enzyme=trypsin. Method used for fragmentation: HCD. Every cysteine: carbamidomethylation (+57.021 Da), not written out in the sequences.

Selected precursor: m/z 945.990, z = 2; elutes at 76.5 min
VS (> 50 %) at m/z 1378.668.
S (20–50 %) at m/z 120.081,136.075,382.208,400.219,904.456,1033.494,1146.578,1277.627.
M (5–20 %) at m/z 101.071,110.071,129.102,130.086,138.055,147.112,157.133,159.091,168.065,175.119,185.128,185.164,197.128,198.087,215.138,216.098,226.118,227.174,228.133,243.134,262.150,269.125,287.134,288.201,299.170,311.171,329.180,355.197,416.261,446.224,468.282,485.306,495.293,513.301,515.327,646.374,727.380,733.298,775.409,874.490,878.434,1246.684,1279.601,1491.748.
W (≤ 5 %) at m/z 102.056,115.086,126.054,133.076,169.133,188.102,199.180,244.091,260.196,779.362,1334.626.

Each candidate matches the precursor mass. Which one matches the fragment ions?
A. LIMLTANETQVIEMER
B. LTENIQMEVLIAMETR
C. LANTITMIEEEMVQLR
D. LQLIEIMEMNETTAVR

Option C, LANTITMIEEEMVQLR.

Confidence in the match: high
Annotated peaks: imm. Q = 101.071, imm. E = 102.056, a2 = 157.133, y1 = 175.119, b2 = 185.128, int NT-CO = 188.102, int TI-H2O = 197.128, int NT-H2O = 198.087, int TI = 215.138, int NT = 216.098, int VQ = 228.133, int IE = 243.134, int ANT-H2O = 269.125, int ANT = 287.134, y2 = 288.201, b3 = 299.170, int NTI-H2O = 311.171, int NTI = 329.180, b4-H2O = 382.208, b4 = 400.219, y3 = 416.261, a5 = 485.306, b5-H2O = 495.293, b5 = 513.301, y4 = 515.327, y5 = 646.374, b7-H2O = 727.380, y6 = 775.409, y7 = 904.456, y8 = 1033.494, y9 = 1146.578, y10 = 1277.627, y11 = 1378.668, y12 = 1491.748